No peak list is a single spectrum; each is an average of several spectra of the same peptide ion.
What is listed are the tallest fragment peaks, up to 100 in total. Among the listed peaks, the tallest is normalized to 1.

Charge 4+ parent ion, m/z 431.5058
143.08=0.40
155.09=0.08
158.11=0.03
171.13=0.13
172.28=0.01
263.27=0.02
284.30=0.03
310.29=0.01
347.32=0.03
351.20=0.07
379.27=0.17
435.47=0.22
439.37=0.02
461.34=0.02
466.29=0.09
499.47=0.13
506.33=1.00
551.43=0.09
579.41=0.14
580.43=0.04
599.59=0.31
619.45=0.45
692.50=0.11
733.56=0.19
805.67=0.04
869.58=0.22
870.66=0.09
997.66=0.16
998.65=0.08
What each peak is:
158.11 → y1-NH3
435.47 → y7 2+
499.47 → y9 2+
506.33 → y4
599.59 → y11 2+
619.45 → y5
805.67 → y15 2+
869.58 → y7
870.66 → y7 isotope
997.66 → y9
998.65 → y9 isotope
Leading candidate: LEAVLSIGAHLIPHPR
Certainty: 0.90
Modifications: none | Molecular formula: C79H131N23O20 | Calculated mass: 1721.9941 Da | Bonds covered: 6 of 15 | Residues the ladder does not order: E2-L5, S6-I7, G8-A9, H10-L11, P13-R16

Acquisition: The sample was prepared from Zea mays. The technique used to fragment the peptides was HCD. Fragment masses are of low resolution, good to about 0.5 m/z.